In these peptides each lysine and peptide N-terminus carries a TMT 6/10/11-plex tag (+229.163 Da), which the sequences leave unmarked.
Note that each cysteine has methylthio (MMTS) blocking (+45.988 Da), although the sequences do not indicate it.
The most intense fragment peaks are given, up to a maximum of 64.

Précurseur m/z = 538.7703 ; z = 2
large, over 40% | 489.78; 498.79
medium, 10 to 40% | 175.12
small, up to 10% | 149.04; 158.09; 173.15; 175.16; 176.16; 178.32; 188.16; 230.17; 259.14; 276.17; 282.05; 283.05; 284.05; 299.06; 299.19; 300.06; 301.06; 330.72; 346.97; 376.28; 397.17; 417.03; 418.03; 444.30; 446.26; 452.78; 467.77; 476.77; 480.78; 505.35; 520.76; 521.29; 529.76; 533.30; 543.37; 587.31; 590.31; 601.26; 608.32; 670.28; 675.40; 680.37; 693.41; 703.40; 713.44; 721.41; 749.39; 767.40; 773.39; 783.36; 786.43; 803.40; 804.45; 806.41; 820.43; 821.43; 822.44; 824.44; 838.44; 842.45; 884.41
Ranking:
1) S[Phospho]FGSITR	99%
PTMs: phosphorylation on S1 | Chemical formula: C41[13C]4H75N11[15N]O16P | Precursor error: -0.5 ppm | Bond coverage: 5 of 6 | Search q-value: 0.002 | Source protein: Filamin-C (Flnc, Q8VHX6) | Residues: 2234-2240 | Protein's organism: Mus musculus | Peptide ends: one end was not made by the enzyme
Peak identities: [(158.09, "y1-NH3"), (175.12, "y1"), (230.17, "tag ion"), (259.14, "y2-NH3"), (276.17, "y2"), (397.17, "b1"), (446.26, "b2-H3PO4"), (489.78, "precursor-H3PO4++"), (529.76, "precursor-H2O++"), (533.30, "y5"), (590.31, "b4-H3PO4"), (601.26, "b3"), (670.28, "b4-H2O"), (680.37, "y6"), (703.40, "b5-H3PO4"), (783.36, "b5-H2O"), (804.45, "b6-H3PO4"), (884.41, "b6-H2O")]

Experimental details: Biological source: Mus musculus. Sample conditions: strain: C57BL/6J; material: quadriceps muscle; extract: TiO2 phosphopeptide enrichment (acetyl-lysine flow-through); sex: male; mixed groups: young, aged, aged + Corylin, pooled reference. Digestion: trypsin. Acquisition instrument: Orbitrap Fusion Lumos.